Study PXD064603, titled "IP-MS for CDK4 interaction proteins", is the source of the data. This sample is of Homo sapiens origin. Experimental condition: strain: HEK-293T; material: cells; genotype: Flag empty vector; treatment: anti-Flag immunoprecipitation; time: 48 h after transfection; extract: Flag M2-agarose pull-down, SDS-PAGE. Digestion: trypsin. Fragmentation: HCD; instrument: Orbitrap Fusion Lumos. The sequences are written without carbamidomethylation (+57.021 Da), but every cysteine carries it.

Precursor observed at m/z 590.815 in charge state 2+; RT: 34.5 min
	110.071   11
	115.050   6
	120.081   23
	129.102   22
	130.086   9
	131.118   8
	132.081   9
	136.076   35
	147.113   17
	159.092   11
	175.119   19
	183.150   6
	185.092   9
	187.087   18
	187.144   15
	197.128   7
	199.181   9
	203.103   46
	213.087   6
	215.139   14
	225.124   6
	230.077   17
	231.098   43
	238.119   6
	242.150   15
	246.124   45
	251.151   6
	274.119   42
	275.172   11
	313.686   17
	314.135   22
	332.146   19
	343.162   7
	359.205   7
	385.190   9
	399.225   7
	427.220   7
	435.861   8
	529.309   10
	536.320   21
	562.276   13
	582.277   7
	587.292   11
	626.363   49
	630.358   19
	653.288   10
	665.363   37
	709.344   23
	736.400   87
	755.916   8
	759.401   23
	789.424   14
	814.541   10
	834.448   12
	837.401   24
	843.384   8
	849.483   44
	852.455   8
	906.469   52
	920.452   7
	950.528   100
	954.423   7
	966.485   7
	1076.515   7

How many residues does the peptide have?
10 residues long.

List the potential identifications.
TETLAEYVVR
Reliability: 99%

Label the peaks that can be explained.
y1 = 175.119, y4 = 536.320, y5 = 665.363, y6 = 736.400, y7 = 849.483, y8 = 950.528, b2 = 231.098, b3 = 332.146, b2-H2O = 213.087, b3-H2O = 314.135, b4-H2O = 427.220, a2 = 203.103, int(TL-CO) = 187.144, int(TL-H2O) = 197.128, int(TL) = 215.139, Y immonium = 136.076

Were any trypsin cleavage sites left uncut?
There are none.

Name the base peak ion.
m/z 950.528: y8, the last 8 residues (TLAEYVVR), charge 1+.

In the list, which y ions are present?
y1, y4, y5, y6, y7 and y8.